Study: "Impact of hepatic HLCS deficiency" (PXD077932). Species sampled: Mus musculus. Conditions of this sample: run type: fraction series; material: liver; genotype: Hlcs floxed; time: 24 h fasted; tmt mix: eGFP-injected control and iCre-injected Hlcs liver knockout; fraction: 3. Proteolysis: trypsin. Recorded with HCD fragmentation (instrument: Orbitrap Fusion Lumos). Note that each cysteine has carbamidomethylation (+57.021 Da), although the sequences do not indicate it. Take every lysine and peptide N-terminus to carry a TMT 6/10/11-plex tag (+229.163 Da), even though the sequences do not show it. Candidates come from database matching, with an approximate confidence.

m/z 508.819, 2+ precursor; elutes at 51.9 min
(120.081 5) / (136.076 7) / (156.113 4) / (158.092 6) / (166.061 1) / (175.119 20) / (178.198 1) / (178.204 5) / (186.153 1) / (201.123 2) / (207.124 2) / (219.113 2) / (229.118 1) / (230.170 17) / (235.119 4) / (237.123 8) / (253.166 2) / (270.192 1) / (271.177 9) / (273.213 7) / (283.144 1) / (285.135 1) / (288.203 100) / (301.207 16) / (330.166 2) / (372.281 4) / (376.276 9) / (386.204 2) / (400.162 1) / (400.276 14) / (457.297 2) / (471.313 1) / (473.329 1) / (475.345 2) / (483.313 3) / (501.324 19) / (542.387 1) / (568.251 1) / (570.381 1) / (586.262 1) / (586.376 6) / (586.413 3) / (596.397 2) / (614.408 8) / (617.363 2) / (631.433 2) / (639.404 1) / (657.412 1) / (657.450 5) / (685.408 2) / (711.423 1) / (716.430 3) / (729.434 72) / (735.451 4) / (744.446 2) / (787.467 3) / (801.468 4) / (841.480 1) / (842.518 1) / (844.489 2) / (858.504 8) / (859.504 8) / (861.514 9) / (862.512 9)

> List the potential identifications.
1. AVTLDLR	very high

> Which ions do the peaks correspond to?
m/z 158.092: y(1)-NH3
m/z 175.119: y(1)
m/z 201.123: int. VT
m/z 229.118: int. LD
m/z 230.170: tag ion
m/z 270.192: y(2)-H2O
m/z 271.177: y(2)-NH3
m/z 273.213: a(1)
m/z 288.203: y(2)
m/z 301.207: b(1)
m/z 330.166: int. TLD
m/z 372.281: a(2)
m/z 386.204: y(3)-NH3
m/z 400.276: b(2)
m/z 473.329: a(3)
m/z 483.313: b(3)-H2O
m/z 501.324: b(3)
m/z 586.413: a(4)
m/z 596.397: b(4)-H2O
m/z 614.408: b(4)
m/z 617.363: y(5)
m/z 711.423: b(5)-H2O
m/z 716.430: y(6)
m/z 729.434: b(5)
m/z 842.518: b(6)

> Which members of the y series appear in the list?
y1, y2, y5 and y6.

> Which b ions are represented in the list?
b1, b2, b3, b4, b5 and b6.

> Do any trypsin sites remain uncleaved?
No missed sites.